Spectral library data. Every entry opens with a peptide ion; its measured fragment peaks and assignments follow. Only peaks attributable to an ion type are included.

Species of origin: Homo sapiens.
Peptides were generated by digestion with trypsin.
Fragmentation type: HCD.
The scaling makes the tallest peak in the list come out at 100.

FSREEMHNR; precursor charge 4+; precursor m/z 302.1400
110.072 21 Imm-H
112.088 2 Imm-R-NH3
120.081 100 Imm-F
175.120 9 y1
213.615 19 y3++
244.141 4 int. SR
252.111 2 int. HN
272.136 9 y2-NH3
279.136 12 y4++
289.163 30 y2
324.489 3 y7+++
334.652 2 y5-H2O++
353.499 78 y8+++
373.184 8 int. SRE
399.173 3 y6-H2O++
409.195 3 y3-NH3
426.222 31 y3
477.716 2 y7-NH3++
502.228 37 int. SREE
557.263 4 y4
Confidence in the match: 0.90

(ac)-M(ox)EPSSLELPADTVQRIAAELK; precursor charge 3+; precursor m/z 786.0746
129.102 9 y1-H2O
147.113 13 y1
157.097 9 int. PS-CO
162.058 10 a1
185.092 11 int. PS
190.053 100 b1
243.134 7 int. LE
254.113 13 int. PSS-H2O
255.097 20 b2-CH4SO
260.196 20 y2
272.123 9 int. PSS
319.095 12 b2
514.251 16 int. PSSLE
564.839 7 y10++
627.335 11 int. PSSLEL
680.043 20 y19+++
680.377 29 y19+++ isotope
706.398 70 y13++
762.941 32 y14++
818.455 7 y15-H2O++
827.461 37 y15++
884.004 17 y16++
927.520 17 y17++
928.022 21 y17++ isotope
971.036 15 y18++
971.535 22 y18++ isotope
1019.564 42 y19++
1075.076 9 y20-H2O++
1084.083 14 y20++
1128.670 9 y10
1411.791 32 y13
Confidence in the match: 0.99

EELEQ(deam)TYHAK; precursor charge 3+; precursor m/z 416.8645
102.056 76 a1
110.072 48 Imm-H
129.103 99 y1-H2O
130.087 59 y1-NH3
136.076 57 Imm-Y
147.114 100 y1
215.140 70 int. EL-CO
218.151 46 y2
231.099 34 a2
241.083 67 b2-H2O
243.135 52 int. EL
259.093 28 b2
310.163 37 y5++
355.210 47 y3
365.682 57 y6-H2O++
430.203 97 y7-H2O++
518.271 27 y4
619.316 76 y5
730.349 22 y6-H2O
748.360 46 y6
877.401 32 y7
Confidence in the match: 0.99

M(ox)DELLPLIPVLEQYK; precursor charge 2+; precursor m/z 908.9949
101.072 10 Imm-Q
102.056 8 Imm-E
129.103 18 y1-H2O
130.087 7 y1-NH3
136.076 15 Imm-Y
147.113 12 y1
169.134 7 int. PV-CO
183.149 13 int. LP-CO
197.129 15 int. PV
199.072 8 b2-CH4SO
211.145 15 int. LP
215.139 10 int. EL-CO
243.134 9 int. EL
263.070 52 b2
324.228 7 int. LLP
358.162 9 int. DEL
392.113 76 b3
471.245 7 int. DELL
477.202 12 a4
505.197 63 b4
590.286 10 a5
618.280 13 b5
680.363 8 y5
876.484 54 y7
1199.705 100 y10
1312.801 13 y11
Confidence in the match: 0.99

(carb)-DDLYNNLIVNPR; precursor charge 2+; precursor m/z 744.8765
136.076 19 Imm-Y
159.040 15 b1
175.119 18 y1
272.171 100 y2
274.067 39 b2
359.157 39 a3
369.186 14 y3-NH3
386.215 70 y3
387.151 84 b3
485.283 71 y4
550.214 20 b4
598.366 58 y5
825.499 29 y7
891.382 41 b7
939.540 72 y8
1102.598 47 y9
Confidence in the match: 0.99